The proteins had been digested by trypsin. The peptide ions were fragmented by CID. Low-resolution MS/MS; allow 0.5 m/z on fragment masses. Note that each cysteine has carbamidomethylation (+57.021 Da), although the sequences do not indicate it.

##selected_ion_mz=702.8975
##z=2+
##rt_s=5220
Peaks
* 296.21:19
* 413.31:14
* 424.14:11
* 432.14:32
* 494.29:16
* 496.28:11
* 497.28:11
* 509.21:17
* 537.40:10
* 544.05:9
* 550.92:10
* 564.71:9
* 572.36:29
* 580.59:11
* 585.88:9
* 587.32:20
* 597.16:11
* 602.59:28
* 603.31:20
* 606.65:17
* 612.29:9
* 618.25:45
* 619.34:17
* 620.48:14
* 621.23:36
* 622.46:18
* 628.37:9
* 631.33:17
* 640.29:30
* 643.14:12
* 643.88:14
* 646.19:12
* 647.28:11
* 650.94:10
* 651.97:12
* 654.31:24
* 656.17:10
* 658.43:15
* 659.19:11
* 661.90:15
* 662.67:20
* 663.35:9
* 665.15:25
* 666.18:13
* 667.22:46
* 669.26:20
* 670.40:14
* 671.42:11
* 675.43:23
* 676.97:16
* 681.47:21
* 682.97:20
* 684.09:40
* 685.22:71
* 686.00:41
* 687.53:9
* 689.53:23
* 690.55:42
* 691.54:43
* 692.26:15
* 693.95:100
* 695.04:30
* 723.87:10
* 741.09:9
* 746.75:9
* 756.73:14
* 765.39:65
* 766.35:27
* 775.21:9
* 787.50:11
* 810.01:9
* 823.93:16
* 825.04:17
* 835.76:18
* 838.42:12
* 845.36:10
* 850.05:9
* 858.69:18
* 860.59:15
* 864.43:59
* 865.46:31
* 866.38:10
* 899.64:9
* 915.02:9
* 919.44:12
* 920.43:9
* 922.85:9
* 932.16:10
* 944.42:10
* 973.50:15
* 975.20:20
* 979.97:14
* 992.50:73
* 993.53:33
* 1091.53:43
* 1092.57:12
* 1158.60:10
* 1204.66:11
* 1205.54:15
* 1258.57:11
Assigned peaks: 432.14 is y4, 618.25 is y5 +W, 765.39 is y6 +F, 864.43 is y7 +V, 992.50 is y8 +Q, 1091.53 is y9 +V, 1204.66 is y10 +I, 413.31 is b4, 640.29 is b6 +QV, 787.50 is b7 +F, 973.50 is b8 +W, 1258.57 is b11 +GLD, 296.21 is b3-H2O, 693.95 is p-H2O^2, 619.34 is y5 13C, 766.35 is y6 13C, 865.46 is y7 13C, 993.53 is y8 13C, 1092.57 is y9 13C
Sequence: LSIVQVFWGLDK (firm, 99%)
Modified residues: none; Chemical formula: C68H105N15O17; Precursor mass error: -0.6 ppm; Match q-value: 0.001; Cleavage: one end was not made by the enzyme; Stretches of unproven order: L1-S2, G9-D11